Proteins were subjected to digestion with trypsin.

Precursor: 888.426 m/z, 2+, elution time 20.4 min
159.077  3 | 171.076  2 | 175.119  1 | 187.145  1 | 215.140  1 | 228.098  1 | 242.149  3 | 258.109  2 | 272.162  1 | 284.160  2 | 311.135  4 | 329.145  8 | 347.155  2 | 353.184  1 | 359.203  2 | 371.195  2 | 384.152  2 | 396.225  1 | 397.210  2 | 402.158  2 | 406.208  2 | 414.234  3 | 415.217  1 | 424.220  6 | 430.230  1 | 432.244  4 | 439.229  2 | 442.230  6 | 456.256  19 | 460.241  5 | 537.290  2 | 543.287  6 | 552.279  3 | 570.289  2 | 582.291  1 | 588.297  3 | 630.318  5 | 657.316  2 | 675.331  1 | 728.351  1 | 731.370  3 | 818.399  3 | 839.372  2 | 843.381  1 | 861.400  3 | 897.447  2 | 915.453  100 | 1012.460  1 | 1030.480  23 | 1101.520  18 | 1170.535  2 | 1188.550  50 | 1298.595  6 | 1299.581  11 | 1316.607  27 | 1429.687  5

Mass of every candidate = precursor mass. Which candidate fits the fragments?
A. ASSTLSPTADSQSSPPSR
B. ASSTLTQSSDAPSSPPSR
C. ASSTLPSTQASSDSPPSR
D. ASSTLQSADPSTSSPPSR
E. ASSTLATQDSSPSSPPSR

Option: D; peptide: ASSTLQSADPSTSSPPSR. b and y ions matched in the spectrum: 10 for A, 10 for B, 9 for C, 19 for D and 10 for E.

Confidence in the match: very high
Peak assignments:
159.08  b2
175.12  y1
187.15  TL-CO internal
215.14  TL internal
228.10  b3-H2O
242.15  LQ internal
329.15  b4-H2O
347.16  b4
359.20  y3
430.23  STLQ internal
432.24  a5
439.23  y4-NH3
442.23  b5-H2O
456.26  y4
460.24  b5
543.29  y5
570.29  b6-H2O
588.30  b6
630.32  y6
657.32  b7-H2O
675.33  b7
728.35  b8-H2O
731.37  y7
818.40  y8
843.38  b9-H2O
861.40  b9
897.45  y9-H2O
915.45  y9
1012.46  y10-H2O
1030.48  y10
1101.52  y11
1170.54  y12-H2O
1188.55  y12
1298.60  y13-H2O
1299.58  y13-NH3
1316.61  y13
1429.69  y14